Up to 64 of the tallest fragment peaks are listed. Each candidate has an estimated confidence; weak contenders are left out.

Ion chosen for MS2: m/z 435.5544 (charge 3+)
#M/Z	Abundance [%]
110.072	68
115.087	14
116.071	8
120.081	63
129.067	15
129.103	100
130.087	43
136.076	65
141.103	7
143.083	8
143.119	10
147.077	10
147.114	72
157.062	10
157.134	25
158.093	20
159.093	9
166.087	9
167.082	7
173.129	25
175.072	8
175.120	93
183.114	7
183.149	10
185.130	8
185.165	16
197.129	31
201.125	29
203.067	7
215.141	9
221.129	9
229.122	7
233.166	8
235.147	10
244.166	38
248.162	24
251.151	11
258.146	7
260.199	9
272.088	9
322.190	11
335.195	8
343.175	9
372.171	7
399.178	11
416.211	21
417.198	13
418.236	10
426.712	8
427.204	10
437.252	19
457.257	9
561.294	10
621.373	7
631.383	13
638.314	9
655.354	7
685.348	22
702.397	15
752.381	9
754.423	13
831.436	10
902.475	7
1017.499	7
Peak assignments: immonium H (110.072) | immonium F (120.081) | y1-H2O (129.103) | y1-NH3 (130.087) | y1 (147.114) | a2 (173.129) | b2-H2O (183.114) | b2 (201.125) | y2 (260.199) | int. SHF (372.171) | y6 (702.397) | y7 (831.436) | y8 (902.475) | y9 (1017.499)
Peptide matches: {"ISSDAEASHFLK": 0.99}
Chemical formula: C57H89N15O20; Measured neutral mass: 1303.641 Da; Order taken from the database: I1-S2, A7-F10

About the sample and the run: The protein sample was treated with trypsin for digestion. Ions fragmented via HCD.